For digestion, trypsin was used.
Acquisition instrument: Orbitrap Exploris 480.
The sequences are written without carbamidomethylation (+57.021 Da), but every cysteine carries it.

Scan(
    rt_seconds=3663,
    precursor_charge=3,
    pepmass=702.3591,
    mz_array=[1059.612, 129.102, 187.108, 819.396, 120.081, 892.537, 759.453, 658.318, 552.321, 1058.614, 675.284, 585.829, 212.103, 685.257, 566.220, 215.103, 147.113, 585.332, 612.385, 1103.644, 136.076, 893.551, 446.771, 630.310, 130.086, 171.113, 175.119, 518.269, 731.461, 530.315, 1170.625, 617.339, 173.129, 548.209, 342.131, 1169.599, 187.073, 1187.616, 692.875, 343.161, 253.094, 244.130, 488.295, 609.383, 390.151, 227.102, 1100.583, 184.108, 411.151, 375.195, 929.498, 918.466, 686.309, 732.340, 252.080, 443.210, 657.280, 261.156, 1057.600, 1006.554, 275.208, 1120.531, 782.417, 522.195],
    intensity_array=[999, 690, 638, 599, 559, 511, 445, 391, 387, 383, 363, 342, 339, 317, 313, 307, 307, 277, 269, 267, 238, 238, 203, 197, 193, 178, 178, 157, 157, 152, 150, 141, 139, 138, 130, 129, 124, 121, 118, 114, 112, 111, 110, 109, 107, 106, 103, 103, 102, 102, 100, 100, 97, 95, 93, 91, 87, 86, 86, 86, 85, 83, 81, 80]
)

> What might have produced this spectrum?
RITIQFPEDSVSDVTQNR
How sure: 99%

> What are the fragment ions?
F immonium at 120.08 | y1 at 175.12 | int. PED at 342.13 | y4 at 518.27 | b5 at 612.39 | y5 at 617.34 | a6 at 731.46 | b6 at 759.45 | y7 at 819.40 | y8 at 918.47 | b9 at 1100.58 | y10 at 1120.53 | b10-H2O at 1169.60 | b10 at 1187.62

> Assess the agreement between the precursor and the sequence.
The theoretical m/z is 702.3589, which gives an error of +0.3 ppm.

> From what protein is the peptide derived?
Inter-alpha-trypsin inhibitor heavy chain 2 (itih2, A0A8C4NZU9), residues 507 to 524.